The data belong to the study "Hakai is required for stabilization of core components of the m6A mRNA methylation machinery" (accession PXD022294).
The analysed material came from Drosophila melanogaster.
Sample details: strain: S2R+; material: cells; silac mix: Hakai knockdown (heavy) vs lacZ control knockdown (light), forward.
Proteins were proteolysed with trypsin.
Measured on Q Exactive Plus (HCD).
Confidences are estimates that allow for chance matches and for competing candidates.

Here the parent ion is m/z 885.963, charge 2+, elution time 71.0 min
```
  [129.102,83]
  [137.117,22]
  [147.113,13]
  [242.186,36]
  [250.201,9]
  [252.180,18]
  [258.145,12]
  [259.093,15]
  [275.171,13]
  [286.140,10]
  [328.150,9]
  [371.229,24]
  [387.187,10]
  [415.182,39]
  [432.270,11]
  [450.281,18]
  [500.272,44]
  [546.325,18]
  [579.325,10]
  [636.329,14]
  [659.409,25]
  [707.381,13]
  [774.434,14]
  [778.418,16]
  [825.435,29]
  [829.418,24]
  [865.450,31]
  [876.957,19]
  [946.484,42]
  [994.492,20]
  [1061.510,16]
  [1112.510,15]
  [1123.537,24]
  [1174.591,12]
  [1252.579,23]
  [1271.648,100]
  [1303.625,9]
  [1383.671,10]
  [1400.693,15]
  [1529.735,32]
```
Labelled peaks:
- 1271.648: y12+
- 129.102: y1-H2O+
- 500.272: b4+
- 946.484: y9+
- 242.186: b2+
- 1529.735: y14+
- 825.435: b7+
- 659.409: y6+
- 829.418: y15++
- 371.229: b3+
- 876.957: precursor-H2O++
- 546.325: y5+
- 1061.510: y10+
- 1400.693: y13+
- 259.093: int EE
- 1112.510: b10+
- 636.329: y12++
- 774.434: y7+
- 275.171: y2+
- 147.113: y1+
- 258.145: y2-NH3+
- 1174.591: y11+
- 286.140: int LDG
- 1383.671: b13+
- 387.187: int KEE
Potential peptides: {"IKEEPLDGDDIGTLQK": "99%"}
PTMs: none | Chemical formula: C76H127N19O29 | Share of listed intensity explained: 70%